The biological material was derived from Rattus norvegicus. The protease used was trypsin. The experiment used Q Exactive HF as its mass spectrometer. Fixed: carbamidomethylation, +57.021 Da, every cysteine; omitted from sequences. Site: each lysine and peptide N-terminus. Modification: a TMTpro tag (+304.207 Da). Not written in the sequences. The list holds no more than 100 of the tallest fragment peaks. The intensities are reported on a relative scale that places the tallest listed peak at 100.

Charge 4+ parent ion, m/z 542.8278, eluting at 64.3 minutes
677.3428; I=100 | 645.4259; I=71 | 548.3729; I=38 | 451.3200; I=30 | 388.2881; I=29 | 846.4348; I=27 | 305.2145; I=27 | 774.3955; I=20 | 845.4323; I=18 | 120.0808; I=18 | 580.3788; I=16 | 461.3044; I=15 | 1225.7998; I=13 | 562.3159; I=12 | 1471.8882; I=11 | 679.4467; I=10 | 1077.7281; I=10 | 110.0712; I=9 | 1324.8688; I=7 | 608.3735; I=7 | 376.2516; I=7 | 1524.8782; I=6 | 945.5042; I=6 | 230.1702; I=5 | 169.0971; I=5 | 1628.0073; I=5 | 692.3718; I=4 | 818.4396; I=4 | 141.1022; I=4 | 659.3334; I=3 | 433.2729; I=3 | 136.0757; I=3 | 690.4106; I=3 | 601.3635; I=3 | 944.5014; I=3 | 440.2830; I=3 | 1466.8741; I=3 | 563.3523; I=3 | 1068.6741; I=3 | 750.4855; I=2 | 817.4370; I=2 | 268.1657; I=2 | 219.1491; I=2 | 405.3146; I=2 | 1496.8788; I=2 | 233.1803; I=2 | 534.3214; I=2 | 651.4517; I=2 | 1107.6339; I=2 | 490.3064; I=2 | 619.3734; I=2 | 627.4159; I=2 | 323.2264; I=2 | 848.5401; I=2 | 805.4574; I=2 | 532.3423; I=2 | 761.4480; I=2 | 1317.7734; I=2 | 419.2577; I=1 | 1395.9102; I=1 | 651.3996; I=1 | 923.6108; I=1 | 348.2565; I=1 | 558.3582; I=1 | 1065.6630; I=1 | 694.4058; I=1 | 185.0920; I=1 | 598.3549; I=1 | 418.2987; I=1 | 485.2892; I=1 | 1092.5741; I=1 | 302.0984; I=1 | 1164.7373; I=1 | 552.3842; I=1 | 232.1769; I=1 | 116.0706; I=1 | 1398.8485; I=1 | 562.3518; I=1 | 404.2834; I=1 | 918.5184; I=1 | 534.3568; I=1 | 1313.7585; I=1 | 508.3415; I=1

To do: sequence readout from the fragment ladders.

The precursor at m/z 542.8278 with charge 4+ has a neutral mass of 2167.282 Da.

y series, C-terminal residue first, counted from water plus a proton (19.018):
y1 451.3200: +432.3022 = K(+304.21)
y2 548.3729: +97.0529 = P
y3 645.4259: +97.0530 = P
y4 1077.7281: +432.3022 = K(+304.21)
Gap between the last y ion and the whole peptide (MH+): 1090.56 = a gap (residues unknown)

b ladder from the N-terminus, baseline proton = 1.007:
b1 376.2516: +375.2443 = A with the terminal +304.21
b2 433.2729: +57.0213 = G
b3 562.3159: +129.0430 = E
b4 677.3428: +115.0269 = D
b5 774.3955: +97.0527 = P
b6 845.4323: +71.0368 = A
b7 944.5014: +99.0691 = V

Joining the ladders at b 944.5014 and y 1077.7281: 147.07 = F

The matched sequence, AGEDPAVFKPPK, has a theoretical mass of 2167.282 Da.

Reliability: confident
Assignments: 677.3428: b4 | 645.4259: y3 | 548.3729: y2 | 451.3200: y1 | 305.2145: cleaved tag | 774.3955: b5 | 845.4323: b6 | 120.0808: imm. F | 580.3788: int. FK | 562.3159: b3 | 679.4467: int. VFK | 1077.7281: y4 | 376.2516: b1 | 169.0971: int. PA | 141.1022: int. PA-CO | 659.3334: b4-H2O | 433.2729: b2 | 944.5014: b7 | 750.4855: int. AVFK | 817.4370: a6 | 268.1657: int. PAV | 534.3214: a3 | 627.4159: y3-H2O | 348.2565: a1 | 598.3549: y11+++ | 302.0984: int. GED | 552.3842: int. FK-CO